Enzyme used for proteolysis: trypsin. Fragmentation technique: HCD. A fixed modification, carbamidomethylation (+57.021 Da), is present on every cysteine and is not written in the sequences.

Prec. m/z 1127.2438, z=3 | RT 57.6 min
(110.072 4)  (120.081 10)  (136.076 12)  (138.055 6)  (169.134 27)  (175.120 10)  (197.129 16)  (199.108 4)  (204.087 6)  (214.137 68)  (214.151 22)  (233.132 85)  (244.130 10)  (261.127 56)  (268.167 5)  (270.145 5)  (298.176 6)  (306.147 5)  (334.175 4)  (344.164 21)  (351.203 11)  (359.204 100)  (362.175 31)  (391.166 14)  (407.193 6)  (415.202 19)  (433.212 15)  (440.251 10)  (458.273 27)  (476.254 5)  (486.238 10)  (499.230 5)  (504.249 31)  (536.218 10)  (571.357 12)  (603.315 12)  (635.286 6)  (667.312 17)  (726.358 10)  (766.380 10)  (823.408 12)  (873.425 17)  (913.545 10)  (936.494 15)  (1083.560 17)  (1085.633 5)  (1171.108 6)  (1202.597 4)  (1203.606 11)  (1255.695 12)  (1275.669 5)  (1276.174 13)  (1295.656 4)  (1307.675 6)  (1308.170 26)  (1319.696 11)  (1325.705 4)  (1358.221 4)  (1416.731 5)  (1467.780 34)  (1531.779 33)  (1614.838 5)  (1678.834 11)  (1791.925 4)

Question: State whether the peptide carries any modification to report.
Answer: Yes: oxidation on M1 and oxidation on M20.

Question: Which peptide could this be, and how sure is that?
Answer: M[Oxidation]ITAAYVPLPTYHNLFPDSM[Oxidation]TATQLLVPSR, 99%

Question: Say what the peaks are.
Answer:
ion	m/z
y(1)	175.120
y(3)	359.204
y(4)	458.273
y(5)	571.357
y(8)	913.545
y(10)	1085.633
y(12)	1319.696
y(14)	1531.779
y(15)	1678.834
y(16)	1791.925
y(21)++	1202.597
y(23)++	1307.675
b(2)	261.127
b(3)	362.175
b(4)	433.212
b(5)	504.249
b(6)	667.312
b(7)	766.380
y(12)-CH4SO	1255.695
y(14)-CH4SO	1467.780
y(23)-CH4SO++	1275.669
b(2)-CH4SO	197.129
b(3)-CH4SO	298.176
b(3)-H2O	344.164
b(4)-H2O	415.202
b(5)-CH4SO	440.251
b(5)-H2O	486.238
b(6)-CH4SO	603.315
a(2)	233.132
a(5)	476.254
int(PT)	199.108
int(TAA)	244.130
int(AAY)	306.147
int(AYV)	334.175
int(TAAY)	407.193
int(PTYH)	499.230
int(PTYHNL)	726.358
imm H	110.072
imm F	120.081
imm Y	136.076
y(23)-CH4SO++ 13C	1276.174

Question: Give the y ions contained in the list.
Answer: y1, y3, y4, y5, y8, y10, y12, y14, y15, y16, y21 and y23.

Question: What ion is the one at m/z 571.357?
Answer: It is y(5) at m/z 571.357: the last 5 residues (LVPSR), charge 1+.